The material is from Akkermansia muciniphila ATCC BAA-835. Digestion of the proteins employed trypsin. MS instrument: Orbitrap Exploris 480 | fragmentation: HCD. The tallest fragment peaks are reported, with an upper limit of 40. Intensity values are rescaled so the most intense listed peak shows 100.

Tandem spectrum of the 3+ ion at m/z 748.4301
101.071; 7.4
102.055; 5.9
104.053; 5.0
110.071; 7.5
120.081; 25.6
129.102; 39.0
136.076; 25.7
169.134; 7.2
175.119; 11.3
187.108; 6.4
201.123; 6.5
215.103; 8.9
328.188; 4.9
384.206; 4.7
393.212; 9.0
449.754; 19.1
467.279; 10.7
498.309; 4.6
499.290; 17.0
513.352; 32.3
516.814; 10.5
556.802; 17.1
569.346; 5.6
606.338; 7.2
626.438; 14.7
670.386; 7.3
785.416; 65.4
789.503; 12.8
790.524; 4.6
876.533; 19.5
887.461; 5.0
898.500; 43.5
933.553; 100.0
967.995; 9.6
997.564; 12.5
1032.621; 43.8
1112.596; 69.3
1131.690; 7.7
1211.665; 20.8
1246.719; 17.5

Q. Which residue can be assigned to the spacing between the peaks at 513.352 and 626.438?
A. Measured gap 113.086 versus residue mass 113.084: a match to leucine or isoleucine (L/I).

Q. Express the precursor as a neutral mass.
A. Applying (m/z − 1.00728) × 3 yields 2242.268 Da.

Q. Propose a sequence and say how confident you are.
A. RVLEATDIVDVVGSYLPLKR, probability 0.99

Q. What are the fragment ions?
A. y1+ = 175.12, y4+ = 513.35, y5+ = 626.44, y6+ = 789.50, y7+ = 876.53, y8+ = 933.55, y8++ = 467.28, y9+ = 1032.62, y9++ = 516.81, y10+ = 1131.69, y11+ = 1246.72, b4+ = 498.31, b5+ = 569.35, b6+ = 670.39, b7+ = 785.42, b7++ = 393.21, b8+ = 898.50, b8++ = 449.75, b9+ = 997.56, b9++ = 499.29, b10+ = 1112.60, b10++ = 556.80, b11+ = 1211.67, b11++ = 606.34, b2-NH3++ = 120.08, b7-H2O++ = 384.21, int(VD-CO) = 187.11, int(VD) = 215.10, int(DIV) = 328.19, Imm-E = 102.06, Imm-Y = 136.08